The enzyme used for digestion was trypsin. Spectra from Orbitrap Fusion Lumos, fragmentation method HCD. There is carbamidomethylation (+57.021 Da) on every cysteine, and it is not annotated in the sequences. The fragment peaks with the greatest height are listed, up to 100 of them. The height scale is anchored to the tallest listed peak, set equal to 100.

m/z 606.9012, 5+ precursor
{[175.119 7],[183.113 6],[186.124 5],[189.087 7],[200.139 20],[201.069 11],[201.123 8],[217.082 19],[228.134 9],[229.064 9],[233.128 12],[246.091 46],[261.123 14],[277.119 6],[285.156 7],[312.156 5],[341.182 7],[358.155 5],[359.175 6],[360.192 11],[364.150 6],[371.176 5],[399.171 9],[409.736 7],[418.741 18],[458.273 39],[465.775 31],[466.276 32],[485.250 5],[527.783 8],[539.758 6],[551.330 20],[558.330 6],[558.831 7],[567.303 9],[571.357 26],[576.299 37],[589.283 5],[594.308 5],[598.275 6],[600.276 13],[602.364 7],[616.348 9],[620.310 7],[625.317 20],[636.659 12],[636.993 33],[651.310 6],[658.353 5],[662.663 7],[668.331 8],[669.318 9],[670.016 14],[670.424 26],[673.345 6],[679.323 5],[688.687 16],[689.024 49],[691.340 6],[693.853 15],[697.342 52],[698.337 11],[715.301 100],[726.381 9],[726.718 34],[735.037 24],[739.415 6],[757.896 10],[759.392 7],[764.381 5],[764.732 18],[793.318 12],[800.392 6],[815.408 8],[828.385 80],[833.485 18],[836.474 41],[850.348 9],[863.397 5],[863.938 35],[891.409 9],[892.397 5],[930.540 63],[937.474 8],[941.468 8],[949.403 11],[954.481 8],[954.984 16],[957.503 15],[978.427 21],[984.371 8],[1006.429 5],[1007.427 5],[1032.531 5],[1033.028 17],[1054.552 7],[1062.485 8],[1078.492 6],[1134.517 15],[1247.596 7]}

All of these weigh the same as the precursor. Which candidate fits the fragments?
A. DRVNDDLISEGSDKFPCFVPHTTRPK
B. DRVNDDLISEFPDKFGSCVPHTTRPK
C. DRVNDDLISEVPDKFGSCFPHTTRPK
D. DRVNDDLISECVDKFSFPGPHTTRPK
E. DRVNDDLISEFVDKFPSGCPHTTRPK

Choose B, DRVNDDLISEFPDKFGSCVPHTTRPK.

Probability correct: 99%
Fragment annotation: y5 = 602.364 | y6 = 739.415 | y7 = 836.474 | y7^2 = 418.741 | y12^2 = 693.853 | y13^2 = 757.896 | y14^2 = 815.408 | y15^2 = 863.938 | y15^3 = 576.299 | y16^2 = 937.474 | y16^3 = 625.317 | y17^3 = 668.331 | y18^3 = 697.342 | y19^3 = 735.037 | b4 = 485.250 | b5 = 600.276 | b6 = 715.301 | b6^2 = 358.155 | b7 = 828.385 | b8 = 941.468 | y7-18^2 = 409.736 | a7 = 800.392 | int PDK = 341.182 | int SEF = 364.150
Probable co-eluting peptide: DGPNALTPPPTTPEWVK, charge 3, m/z 607.31; its peaks: y5 = 658.353 | b7 = 669.318 | y8 = 957.503 | y9 = 1054.552